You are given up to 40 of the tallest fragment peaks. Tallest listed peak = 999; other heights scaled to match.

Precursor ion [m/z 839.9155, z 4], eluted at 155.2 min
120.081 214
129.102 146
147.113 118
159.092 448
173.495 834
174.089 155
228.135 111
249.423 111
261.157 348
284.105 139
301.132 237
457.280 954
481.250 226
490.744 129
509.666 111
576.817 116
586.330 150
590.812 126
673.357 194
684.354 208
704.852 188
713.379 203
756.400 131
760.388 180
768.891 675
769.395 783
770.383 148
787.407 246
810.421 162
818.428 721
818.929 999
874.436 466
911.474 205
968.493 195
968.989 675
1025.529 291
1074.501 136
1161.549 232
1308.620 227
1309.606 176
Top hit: NSLK[Carboxymethyl]VHNESILDQVWNIFSEASNSEPVNK
P(correct): 65%
Other contenders: none
Peak labels: 120.081 -> immonium F, 129.102 -> y1-H2O, 147.113 -> y1, 159.092 -> immonium W, 174.089 -> a2, 228.135 -> QV internal, 261.157 -> y2, 301.132 -> WN internal, 457.280 -> y4, 490.744 -> b8++, 586.330 -> y5, 590.812 -> b10++, 673.357 -> y6, 704.852 -> b12++, 760.388 -> b13-NH3++, 768.891 -> b13++, 769.395 -> y7-H2O, 770.383 -> y7-NH3, 787.407 -> y7, 818.428 -> b14++, 818.929 -> b14++ isotope, 874.436 -> y8, 911.474 -> b15++, 968.493 -> b16++, 1074.501 -> y10, 1161.549 -> y11, 1308.620 -> y12

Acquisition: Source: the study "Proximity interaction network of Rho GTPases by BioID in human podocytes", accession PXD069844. The sample was taken from Homo sapiens. Sample conditions: material: immortalized podocytes, streptavidin pulldown; treatment: BioID bait Cdc42; genotype: wild type. Digest: trypsin. What were the spectra measured on? Orbitrap Fusion.